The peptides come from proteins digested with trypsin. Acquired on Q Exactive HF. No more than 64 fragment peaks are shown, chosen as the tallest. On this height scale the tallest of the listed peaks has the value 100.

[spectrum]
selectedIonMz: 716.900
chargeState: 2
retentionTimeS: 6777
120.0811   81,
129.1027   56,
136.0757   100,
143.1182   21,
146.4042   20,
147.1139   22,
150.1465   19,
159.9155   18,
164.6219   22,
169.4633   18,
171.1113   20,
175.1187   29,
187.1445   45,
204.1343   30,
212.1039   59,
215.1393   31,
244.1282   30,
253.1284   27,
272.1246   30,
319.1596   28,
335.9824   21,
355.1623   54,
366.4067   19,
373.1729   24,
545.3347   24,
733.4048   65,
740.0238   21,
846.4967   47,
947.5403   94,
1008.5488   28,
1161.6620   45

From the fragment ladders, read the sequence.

For the precursor at m/z 716.900 in charge state 2+, the neutral mass is 1431.785 Da.

Here is the y series, read from the C-terminus and starting from water plus a proton (19.018):
y1 147.1139: +128.0961 = K
y2 204.1343: +57.0204 = G
y3 319.1596: +115.0253 = D
y5 545.3347: +226.1751 = perhaps L/I + L/I
y7 733.4048: +188.0701 = a gap, perhaps G + M, or S + T
y8 846.4967: +113.0919 = L/I
y9 947.5403: +101.0436 = T
y11 1161.6620: +214.1217 = a gap, perhaps L/I + T
Delta mass, final y ion to intact peptide (MH+): 271.13 = a gap, perhaps D + R

b ions: N-terminus first, starting mass one proton (1.007):
b(n) 272.1246: +271.1173 = a gap, perhaps D + R
b(n) 373.1729: +101.0483 = T

Given the precursor mass, the b ion at 373.1729 and the y ion at 947.5403 break bonds that are 113.09 apart: L/I

That gives (271.1173 Da)TLTL(188.0701 Da)(226.1751 Da)DGK; these steps do not settle the rest. L = Leu or Ile.

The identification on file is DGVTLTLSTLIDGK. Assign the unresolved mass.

271.1173 Da is DGV, whose residues add up to 271.117.
188.0701 Da is ST, whose residues add up to 188.080.
226.1751 Da is LI, whose residues add up to 226.168.
Its calculated mass is 1431.782 Da, and the precursor gives 1431.785.

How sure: confident, 99%
Assigned peaks: {"129.1027": "y1-H2O", "147.1139": "y1", "187.1445": "TL-CO internal", "204.1343": "y2", "215.1393": "TL internal", "244.1282": "a3", "272.1246": "b3", "319.1596": "y3", "355.1623": "b4-H2O", "373.1729": "b4", "545.3347": "y5", "733.4048": "y7", "846.4967": "y8", "947.5403": "y9", "1161.6620": "y11"}